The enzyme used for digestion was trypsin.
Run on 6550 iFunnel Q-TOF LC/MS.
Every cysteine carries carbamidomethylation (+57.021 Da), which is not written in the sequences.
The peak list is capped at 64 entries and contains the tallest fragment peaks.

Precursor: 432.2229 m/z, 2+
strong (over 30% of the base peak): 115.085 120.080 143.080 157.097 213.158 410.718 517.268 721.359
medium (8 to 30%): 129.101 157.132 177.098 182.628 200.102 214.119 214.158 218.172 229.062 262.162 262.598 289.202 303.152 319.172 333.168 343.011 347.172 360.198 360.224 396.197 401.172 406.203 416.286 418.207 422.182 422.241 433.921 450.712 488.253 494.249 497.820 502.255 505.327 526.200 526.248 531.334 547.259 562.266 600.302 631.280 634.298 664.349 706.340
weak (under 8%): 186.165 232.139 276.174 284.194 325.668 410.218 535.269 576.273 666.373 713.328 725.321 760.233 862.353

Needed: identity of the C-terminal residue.
The residue is arginine (R).

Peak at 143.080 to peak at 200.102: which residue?
The distance between the peaks is 57.022, which fits the residue mass of glycine (G), 57.021.

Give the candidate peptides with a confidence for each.
(carb)-VGFAEAAR - 0.90

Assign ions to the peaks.
115.085: a1
120.080: imm. F
143.080: b1
200.102: b2
319.172: a3
347.172: b3
418.207: b4
517.268: y5
547.259: b5
664.349: y6
721.359: y7

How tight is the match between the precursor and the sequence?
Referenced to the computed m/z of 432.2221, the error is +1.8 ppm.